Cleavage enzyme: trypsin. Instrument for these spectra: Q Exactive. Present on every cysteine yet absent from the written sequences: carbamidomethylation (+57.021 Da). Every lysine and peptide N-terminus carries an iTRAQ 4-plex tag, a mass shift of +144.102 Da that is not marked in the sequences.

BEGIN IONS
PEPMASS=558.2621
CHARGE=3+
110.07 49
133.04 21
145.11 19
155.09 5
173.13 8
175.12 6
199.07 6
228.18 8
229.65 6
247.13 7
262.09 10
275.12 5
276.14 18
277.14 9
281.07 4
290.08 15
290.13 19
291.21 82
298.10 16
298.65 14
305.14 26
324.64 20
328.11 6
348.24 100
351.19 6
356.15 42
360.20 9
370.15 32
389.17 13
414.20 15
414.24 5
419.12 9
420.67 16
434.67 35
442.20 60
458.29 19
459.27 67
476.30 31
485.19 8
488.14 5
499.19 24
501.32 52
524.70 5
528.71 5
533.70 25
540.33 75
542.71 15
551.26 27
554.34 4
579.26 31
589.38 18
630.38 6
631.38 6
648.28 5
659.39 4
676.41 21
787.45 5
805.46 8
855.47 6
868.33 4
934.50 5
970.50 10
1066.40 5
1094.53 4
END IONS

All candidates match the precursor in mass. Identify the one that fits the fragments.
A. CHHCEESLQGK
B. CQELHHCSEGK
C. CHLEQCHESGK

Option A.

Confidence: very strong, 99%
Fragment ions: 110.07 immonium H | 133.04 immonium C(cam) | 145.11 cleaved tag | 247.13 internal HH-CO | 262.09 internal CE-CO | 275.12 internal HH | 277.14 a1 | 290.08 internal CE | 290.13 b3++ | 291.21 y1 | 298.10 internal HC | 305.14 b1 | 348.24 y2 | 370.15 b4++ | 414.20 a2 | 419.12 internal CEE | 434.67 b5++ | 442.20 b2 | 458.29 y3-H2O | 459.27 y3-NH3 | 476.30 y3 | 499.19 b6++ | 533.70 b7-H2O++ | 542.71 b7++ | 551.26 a3 | 579.26 b3 | 589.38 y4 | 659.39 y5-NH3 | 676.41 y5 | 787.45 y6-H2O | 805.46 y6 | 868.33 b5 | 934.50 y7 | 1066.40 b7-H2O | 1094.53 y8